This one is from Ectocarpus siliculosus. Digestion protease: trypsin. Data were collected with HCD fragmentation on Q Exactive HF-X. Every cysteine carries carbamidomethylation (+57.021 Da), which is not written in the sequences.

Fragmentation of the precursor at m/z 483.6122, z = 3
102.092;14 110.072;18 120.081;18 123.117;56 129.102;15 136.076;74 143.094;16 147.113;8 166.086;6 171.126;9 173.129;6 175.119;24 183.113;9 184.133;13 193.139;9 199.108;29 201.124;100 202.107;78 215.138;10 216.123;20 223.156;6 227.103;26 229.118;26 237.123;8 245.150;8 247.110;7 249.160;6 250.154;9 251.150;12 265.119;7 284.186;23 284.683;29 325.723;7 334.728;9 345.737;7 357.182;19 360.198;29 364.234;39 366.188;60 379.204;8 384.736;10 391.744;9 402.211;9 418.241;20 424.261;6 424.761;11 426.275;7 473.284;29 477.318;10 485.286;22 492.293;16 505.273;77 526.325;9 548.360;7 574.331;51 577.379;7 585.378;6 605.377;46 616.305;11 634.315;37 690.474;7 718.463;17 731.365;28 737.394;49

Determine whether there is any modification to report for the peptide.
No, none.

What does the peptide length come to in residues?
It contains 14 residues.

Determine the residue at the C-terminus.
Arginine, R.

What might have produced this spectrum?
- IIHIAGIPESGVSR, probability 0.99

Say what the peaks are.
110.072 is imm(H); 175.119 is y1; 357.182 is y7-H2O++; 364.234 is b3; 366.188 is y7++; 418.241 is y4; 477.318 is b4; 505.273 is y5; 548.360 is b5; 577.379 is a6; 605.377 is b6; 616.305 is y6-H2O; 634.315 is y6; 718.463 is b7; 731.365 is y7
Likely interfering peptide: DLYTLANR, charge 2, m/z 483.26; its peaks: 229.118 is b2; 360.198 is y3; 473.284 is y4; 574.331 is y5; 737.394 is y6